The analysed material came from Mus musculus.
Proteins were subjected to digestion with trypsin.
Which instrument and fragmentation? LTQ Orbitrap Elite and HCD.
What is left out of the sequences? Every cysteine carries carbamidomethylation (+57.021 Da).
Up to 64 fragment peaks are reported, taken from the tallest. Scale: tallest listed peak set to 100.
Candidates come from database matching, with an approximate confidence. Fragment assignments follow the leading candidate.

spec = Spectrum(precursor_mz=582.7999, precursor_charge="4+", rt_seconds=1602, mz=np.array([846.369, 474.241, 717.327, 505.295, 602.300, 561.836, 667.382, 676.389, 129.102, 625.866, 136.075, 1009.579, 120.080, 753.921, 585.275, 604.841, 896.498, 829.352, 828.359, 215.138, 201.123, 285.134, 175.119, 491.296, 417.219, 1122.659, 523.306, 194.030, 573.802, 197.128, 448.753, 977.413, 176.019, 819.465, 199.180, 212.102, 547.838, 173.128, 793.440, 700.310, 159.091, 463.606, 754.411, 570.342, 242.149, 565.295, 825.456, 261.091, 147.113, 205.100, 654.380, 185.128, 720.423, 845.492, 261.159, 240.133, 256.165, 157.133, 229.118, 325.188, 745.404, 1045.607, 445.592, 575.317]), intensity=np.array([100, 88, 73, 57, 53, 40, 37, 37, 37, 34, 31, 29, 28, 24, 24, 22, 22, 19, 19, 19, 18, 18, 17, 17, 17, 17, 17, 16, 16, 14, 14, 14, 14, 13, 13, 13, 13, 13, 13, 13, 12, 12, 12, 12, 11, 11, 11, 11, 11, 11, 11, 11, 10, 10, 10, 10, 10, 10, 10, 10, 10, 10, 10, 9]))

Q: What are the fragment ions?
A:
846.369 → y7
474.241 → y4
717.327 → y6
505.295 → b9++
602.300 → y5
561.836 → b10++
667.382 → b12-H2O++
676.389 → b12++
625.866 → b11++
1009.579 → b9
120.080 → immonium F
585.275 → y5-NH3
896.498 → b8
828.359 → y7-H2O
285.134 → b2
175.119 → y1
417.219 → y3
1122.659 → b10
448.753 → b8++
977.413 → y8
242.149 → int. LQ
825.456 → b7
261.091 → int. ME
185.128 → int. IA
256.165 → int. IAA
157.133 → int. IA-CO

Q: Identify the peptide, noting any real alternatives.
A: FHEKVIAALLQTMEDQGNQR, probability 0.99

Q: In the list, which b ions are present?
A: b2, b7, b8, b9, b10, b11 and b12.

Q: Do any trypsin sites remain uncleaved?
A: Yes; the enzyme missed 1, after K4.